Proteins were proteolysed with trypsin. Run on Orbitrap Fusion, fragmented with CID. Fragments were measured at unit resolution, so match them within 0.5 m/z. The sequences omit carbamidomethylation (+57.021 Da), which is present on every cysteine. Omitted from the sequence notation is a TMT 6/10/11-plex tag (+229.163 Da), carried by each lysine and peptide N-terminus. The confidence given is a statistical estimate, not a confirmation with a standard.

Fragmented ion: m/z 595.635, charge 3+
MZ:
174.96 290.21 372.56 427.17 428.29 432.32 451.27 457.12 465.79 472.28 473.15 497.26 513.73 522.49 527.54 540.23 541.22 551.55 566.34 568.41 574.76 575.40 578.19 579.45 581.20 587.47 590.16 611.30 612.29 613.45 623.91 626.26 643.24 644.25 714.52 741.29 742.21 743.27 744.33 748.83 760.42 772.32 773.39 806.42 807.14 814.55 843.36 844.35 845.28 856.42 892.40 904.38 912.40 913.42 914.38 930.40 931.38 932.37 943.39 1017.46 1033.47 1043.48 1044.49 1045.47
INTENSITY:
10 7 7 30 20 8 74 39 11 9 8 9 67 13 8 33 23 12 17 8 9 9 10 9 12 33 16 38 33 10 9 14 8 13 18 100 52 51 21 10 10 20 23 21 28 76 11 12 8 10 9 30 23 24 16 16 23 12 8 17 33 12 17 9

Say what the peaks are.
| m/z | ion |
|---|---|
| 174.96 | y1 |
| 290.21 | y2 |
| 427.17 | y3 |
| 465.79 | b6 2+ |
| 522.49 | b7 2+ |
| 540.23 | y4 |
| 587.47 | b8 2+ |
| 611.30 | y5 |
| 643.24 | b3 |
| 748.83 | b11 2+ |
| 772.32 | b4 |
| 843.36 | b5 |
| 912.40 | b6-H2O |
| 930.40 | b6 |
| 1043.48 | b7 |

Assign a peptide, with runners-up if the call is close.
YSYEASLMALHDR, 0.99

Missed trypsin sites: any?
Count: 0.

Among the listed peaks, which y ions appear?
y1, y2, y3, y4 and y5.

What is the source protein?
Formate acetyltransferase 1 (pflB, P09373), residues 505 to 517 (not unique: other genes encoding it, 1).

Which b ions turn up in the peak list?
b3, b4, b5, b6, b7, b8 and b11.